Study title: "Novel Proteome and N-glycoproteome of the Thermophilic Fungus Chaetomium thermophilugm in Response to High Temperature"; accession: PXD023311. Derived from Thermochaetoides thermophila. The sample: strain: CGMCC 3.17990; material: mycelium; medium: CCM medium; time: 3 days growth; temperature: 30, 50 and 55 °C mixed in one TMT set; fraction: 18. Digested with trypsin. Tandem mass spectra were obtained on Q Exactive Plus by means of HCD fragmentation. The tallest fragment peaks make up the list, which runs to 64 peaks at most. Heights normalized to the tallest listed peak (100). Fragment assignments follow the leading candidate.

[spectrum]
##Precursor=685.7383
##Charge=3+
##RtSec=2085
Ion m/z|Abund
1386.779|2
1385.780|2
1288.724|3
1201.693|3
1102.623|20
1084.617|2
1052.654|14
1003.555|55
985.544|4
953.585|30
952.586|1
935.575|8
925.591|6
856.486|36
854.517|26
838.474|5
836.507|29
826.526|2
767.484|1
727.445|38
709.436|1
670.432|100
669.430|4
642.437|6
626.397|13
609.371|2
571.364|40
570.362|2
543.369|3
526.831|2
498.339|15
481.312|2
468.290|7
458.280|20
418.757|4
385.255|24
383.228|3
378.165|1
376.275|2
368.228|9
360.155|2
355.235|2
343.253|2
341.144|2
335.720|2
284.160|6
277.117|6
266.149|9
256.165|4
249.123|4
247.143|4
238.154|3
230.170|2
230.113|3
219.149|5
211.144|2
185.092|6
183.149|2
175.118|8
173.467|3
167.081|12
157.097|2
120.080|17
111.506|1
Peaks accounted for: imm. F at 120.080, int. PS-CO at 157.097, int. PS-H2O at 167.081, y1 at 175.118, int. LP-CO at 183.149, int. PS at 185.092, int. LP at 211.144, int. VF-CO at 219.149, int. TQ at 230.113, intact tag at 230.170, int. VF at 247.143, int. FE-CO at 249.123, int. VPS-H2O at 266.149, int. FE at 277.117, int. VPS at 284.160, b1 at 343.253, int. FET-H2O at 360.155, y3-NH3 at 368.228, int. FET at 378.165, int. VPSV at 383.228, y3 at 385.255, b2 at 458.280, y4-NH3 at 481.312, y4 at 498.339, a3 at 543.369, b3 at 571.364, y5-NH3 at 609.371, y5 at 626.397, a4 at 642.437, b4 at 670.432, y6-H2O at 709.436, y6 at 727.445, b5 at 767.484, a6 at 826.526, b6-H2O at 836.507, y7-H2O at 838.474, b6 at 854.517, y7 at 856.486, a7 at 925.591, b7-H2O at 935.575, b7 at 953.585, y8-H2O at 985.544, y8 at 1003.555, b8 at 1052.654, y9-H2O at 1084.617, y9 at 1102.623, y10 at 1201.693, y11 at 1288.724, y12 at 1385.780, y12 isotope at 1386.779
Assignment: [TMT6plex]-LDIVPSVVFETQLPIR
Estimated probability: 0.99
Mods: a TMT 6/10/11-plex tag on the N-terminus | Calculated monoisotopic mass: 2054.1979 Da | Precursor error: -2.3 ppm | From protein: HTH La-type RNA-binding domain-containing protein (CTHT_0009940, G0S0G5) | Measured neutral mass: 2054.193 Da